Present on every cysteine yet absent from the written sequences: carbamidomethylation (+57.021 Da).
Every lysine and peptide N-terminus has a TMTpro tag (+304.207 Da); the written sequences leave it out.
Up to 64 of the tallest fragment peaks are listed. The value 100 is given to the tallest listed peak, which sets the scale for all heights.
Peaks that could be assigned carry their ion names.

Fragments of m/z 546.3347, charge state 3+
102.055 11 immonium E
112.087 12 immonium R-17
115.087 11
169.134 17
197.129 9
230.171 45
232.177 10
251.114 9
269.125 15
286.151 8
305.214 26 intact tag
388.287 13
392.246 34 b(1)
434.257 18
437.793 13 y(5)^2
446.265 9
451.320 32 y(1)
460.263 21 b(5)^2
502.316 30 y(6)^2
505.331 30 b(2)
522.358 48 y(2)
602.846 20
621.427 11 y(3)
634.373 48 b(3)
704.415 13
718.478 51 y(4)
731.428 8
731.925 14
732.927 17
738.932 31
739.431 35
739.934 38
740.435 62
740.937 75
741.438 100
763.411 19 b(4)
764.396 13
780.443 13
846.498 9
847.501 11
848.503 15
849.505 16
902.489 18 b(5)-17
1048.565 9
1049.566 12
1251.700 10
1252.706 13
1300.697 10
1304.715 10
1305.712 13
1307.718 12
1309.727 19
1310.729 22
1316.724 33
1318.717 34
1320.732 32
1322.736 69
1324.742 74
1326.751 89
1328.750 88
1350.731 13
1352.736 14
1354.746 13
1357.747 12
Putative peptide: SIEERPVAK
Chance of being right: 99%
Mass error: +1.1 ppm
Neutral mass: 1635.982 Da
Stretches of unproven order: none

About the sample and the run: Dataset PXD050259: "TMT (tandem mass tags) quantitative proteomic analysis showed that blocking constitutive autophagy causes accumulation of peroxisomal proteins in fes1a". The analysed material came from Arabidopsis thaliana. Sample details: material: seedlings; medium: MS solid medium. Protease: trypsin. These are HCD spectra acquired on Q Exactive HF.